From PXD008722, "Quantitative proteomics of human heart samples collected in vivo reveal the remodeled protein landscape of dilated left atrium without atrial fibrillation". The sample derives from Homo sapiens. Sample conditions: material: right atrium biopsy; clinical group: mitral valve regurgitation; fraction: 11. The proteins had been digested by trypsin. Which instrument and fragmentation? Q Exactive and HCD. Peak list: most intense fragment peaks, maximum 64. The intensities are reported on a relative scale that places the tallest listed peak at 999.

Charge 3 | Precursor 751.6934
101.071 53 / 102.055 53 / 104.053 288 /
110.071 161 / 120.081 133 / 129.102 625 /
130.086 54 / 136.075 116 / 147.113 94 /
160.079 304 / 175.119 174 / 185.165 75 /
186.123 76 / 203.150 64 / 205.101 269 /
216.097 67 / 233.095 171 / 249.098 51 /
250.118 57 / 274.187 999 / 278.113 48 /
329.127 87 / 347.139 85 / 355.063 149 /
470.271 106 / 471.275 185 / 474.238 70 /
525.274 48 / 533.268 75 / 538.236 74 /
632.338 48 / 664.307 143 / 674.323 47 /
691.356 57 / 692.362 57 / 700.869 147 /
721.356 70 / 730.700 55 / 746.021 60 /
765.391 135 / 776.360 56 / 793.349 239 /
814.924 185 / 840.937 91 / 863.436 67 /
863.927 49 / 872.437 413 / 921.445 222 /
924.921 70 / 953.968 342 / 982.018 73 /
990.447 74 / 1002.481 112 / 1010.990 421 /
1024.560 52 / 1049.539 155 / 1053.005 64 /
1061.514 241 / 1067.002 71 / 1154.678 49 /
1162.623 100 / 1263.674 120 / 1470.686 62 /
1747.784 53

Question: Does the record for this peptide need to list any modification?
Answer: Modifications to report: none.

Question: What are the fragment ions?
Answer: 175.12 y1+ +R; 274.19 y2+ +V; 533.27 y5+ +SGD; 664.31 y6+ +M; 793.35 y7+ +E; 921.45 y8+ +K; 1049.54 y9+ +K; 525.27 y9++; 1162.62 y10+ +I; 1263.67 y11+ +T; 632.34 y11++; 700.87 y12++ +H; 765.39 y13++ +E; 814.92 y14++ +V; 872.44 y15++ +D; 953.97 y16++ +Y; 1010.99 y17++ +N; 1061.51 y18++ +T; 233.10 b2+ +MT; 347.14 b3+ +N; 990.45 b17++; 692.36 y12-NH3++; 863.44 y15-H2O++; 863.93 y15-NH3++; 1002.48 y17-NH3++; 1053.01 y18-NH3++; 329.13 b3-H2O+; 205.10 a2+; 746.02 p-NH3+++; 216.10 int TN; 250.12 int NY-CO; 278.11 int NY; 102.06 Imm-E; 104.05 Imm-M; 110.07 Imm-H; 136.08 Imm-Y

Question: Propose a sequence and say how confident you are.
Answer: MTNYDVEHTIKKEMSGDVR, 99%

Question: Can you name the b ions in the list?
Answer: b2, b3 and b17.